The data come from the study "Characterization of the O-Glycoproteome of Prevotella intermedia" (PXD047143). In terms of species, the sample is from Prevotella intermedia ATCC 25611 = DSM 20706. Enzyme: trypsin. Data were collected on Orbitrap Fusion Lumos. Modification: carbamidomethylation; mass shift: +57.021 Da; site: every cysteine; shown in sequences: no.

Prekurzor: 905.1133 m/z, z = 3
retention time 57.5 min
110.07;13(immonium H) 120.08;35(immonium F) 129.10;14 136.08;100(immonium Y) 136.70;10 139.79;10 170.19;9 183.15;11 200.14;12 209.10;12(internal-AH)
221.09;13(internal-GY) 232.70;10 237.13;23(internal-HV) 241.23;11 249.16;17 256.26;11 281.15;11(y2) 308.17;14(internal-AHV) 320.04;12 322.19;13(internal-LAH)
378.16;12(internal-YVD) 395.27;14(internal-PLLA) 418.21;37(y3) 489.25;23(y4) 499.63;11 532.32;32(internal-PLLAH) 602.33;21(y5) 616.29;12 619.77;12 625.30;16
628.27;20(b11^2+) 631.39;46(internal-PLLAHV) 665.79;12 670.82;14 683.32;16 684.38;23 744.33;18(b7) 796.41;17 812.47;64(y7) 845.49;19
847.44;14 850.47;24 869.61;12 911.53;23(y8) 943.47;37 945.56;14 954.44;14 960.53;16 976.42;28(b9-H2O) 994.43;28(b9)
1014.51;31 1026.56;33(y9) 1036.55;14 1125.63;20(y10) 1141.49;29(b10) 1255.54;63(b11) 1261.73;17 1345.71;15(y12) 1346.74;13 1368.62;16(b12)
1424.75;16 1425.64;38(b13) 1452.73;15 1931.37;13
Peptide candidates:
1. SGTVFHDSYFNLGYVDVPLLAHVY: high, 99%
Mods: none; Elemental formula: C129H181N29O36; Calculated monoisotopic mass: 2712.3224 Da; Precursor error: -1.6 ppm; Explained intensity: 61%; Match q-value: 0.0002